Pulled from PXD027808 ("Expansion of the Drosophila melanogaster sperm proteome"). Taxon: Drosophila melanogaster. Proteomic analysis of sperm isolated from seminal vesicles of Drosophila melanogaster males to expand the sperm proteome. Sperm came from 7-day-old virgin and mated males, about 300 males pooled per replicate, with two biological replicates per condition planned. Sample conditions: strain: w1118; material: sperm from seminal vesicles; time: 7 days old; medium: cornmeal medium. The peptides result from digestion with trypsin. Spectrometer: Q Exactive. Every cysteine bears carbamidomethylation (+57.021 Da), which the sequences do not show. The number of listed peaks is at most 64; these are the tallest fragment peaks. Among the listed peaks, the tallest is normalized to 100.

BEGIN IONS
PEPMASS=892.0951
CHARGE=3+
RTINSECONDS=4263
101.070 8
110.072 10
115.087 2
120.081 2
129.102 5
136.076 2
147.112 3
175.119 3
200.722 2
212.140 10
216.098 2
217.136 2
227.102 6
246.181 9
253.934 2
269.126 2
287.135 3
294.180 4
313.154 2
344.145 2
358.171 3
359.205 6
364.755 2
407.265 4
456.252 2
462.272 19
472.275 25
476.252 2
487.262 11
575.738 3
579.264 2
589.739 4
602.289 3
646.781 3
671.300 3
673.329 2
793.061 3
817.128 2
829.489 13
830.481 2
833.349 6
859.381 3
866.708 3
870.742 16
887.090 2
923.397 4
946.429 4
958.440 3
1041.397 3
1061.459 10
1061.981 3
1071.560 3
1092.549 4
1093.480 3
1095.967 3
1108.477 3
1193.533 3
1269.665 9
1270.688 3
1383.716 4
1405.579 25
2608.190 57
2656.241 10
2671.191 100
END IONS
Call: DDLM(+15.99)EHFHHINPTNQPFLPEVK
Confidence in the match: 99%
PTMs: oxidation on M4
Calculated mass: 2673.2646 Da
Explained intensity: 29%
Bonds covered: 11 of 21
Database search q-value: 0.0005
Residues whose order the peaks leave open: D1-L3, E5-H8, P12-N14, P16-L18, P19-E20
Peak labels: y4 472.275; b11 1405.579; y7 829.489; imm(H) 110.072; y2 246.181; y11 1269.665; imm(Q) 101.070; y1-H2O 129.102; b15²⁺ 923.397; y18²⁺ 1092.549; y12 1383.716; b9²⁺ 589.739; y1 147.112; b8 1041.397; b14²⁺ 859.381; b18-NH3²⁺ 1093.480; b3 344.145; imm(F) 120.081